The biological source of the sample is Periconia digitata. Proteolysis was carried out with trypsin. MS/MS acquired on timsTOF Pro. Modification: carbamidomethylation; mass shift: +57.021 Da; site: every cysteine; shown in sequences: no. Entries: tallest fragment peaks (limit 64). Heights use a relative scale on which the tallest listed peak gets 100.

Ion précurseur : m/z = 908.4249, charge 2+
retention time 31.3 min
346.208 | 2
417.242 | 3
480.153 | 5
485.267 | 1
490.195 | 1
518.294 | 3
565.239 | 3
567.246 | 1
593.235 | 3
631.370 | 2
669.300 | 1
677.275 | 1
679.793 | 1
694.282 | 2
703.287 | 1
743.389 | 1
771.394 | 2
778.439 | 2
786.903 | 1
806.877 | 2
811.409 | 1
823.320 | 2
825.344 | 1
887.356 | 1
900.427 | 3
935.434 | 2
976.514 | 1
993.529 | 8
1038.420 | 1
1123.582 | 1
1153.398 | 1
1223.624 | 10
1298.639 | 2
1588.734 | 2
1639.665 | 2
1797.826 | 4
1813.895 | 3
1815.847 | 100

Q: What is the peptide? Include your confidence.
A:
#1 FGCDITESQFLTAAQK, 99%

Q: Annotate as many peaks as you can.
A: y3 346.208, y4 417.242, b4 480.153, internal CDIT 490.195, y5 518.294, a5 565.239, b5 593.235, y6 631.370, b6 694.282, y7 778.439, b7 823.320, y9-NH3 976.514, y9 993.529, b9 1038.420, y11 1223.624, p 1815.847

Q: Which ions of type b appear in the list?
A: b4, b5, b6, b7 and b9.

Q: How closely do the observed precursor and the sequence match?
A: Compared with the calculated m/z (908.4327), the error amounts to -8.6 ppm.

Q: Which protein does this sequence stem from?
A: Alpha-galactosidase (PDIGIT_LOCUS9330, A0A9W4UJM9), residues 44 to 59.

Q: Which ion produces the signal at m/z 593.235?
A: Ion: b5. m/z: 593.235. Corresponds to the first 5 residues (FGCDI), charge 1+.